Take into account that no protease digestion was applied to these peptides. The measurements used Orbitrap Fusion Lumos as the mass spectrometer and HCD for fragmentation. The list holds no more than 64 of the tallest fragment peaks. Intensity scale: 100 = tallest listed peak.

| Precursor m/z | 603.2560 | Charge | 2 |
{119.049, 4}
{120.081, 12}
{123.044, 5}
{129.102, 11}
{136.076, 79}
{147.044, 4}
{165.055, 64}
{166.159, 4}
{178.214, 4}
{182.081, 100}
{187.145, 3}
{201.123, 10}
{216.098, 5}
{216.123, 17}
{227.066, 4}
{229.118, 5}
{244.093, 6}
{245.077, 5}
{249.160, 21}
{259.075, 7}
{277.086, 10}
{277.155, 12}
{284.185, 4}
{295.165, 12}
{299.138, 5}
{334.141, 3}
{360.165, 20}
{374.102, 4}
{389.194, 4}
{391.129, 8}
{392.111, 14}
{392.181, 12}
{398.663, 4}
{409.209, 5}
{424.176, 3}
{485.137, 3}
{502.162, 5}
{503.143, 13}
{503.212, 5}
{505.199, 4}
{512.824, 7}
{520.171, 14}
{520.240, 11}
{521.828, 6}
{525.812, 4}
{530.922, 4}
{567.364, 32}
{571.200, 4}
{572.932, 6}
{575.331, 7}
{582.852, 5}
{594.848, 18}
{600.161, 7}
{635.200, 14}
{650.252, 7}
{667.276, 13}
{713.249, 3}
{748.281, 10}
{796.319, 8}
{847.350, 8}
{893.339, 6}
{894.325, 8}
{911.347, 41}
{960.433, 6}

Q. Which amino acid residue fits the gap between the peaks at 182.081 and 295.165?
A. The distance between the peaks is 113.084, which fits the residue mass of leucine or isoleucine (L/I), 113.084.

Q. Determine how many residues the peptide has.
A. The peptide is 9 residues long.

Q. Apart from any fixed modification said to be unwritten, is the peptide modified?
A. Yes, the peptide carries oxidation on M5.

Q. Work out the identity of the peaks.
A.
182.081 y1+
295.165 y2+
277.155 b2+
392.181 b3+
520.240 b4+
667.276 b5+
796.319 b6+
911.347 b7+
503.212 b4-NH3+
650.252 b5-NH3+
847.350 b7-CH4SO+
893.339 b7-H2O+
894.325 b7-NH3+
960.433 b8-CH4SO+
249.160 a2+
201.123 int. LD-CO
216.098 int. DQ-CO
227.066 int. ED-H2O
229.118 int. LD
244.093 int. DQ
245.077 int. ED
259.075 int. M[Oxidation]E-H2O
277.086 int. M[Oxidation]E
374.102 int. M[Oxidation]ED-H2O
391.129 int. DQM[Oxidation]
392.111 int. M[Oxidation]ED
505.199 int. M[Oxidation]EDL
520.171 int. DQM[Oxidation]E
136.076 Y immonium

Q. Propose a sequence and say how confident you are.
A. YLDQM[Oxidation]EDLY
Confidence: high, 99%

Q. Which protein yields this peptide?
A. ATPase GET3 (GET3, O43681), residues 302 to 310.

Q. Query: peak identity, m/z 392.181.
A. The peak at m/z 392.181 comes from b3+, that is, the first 3 residues (YLD), charge 1+.

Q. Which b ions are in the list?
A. b2, b3, b4, b5, b6 and b7.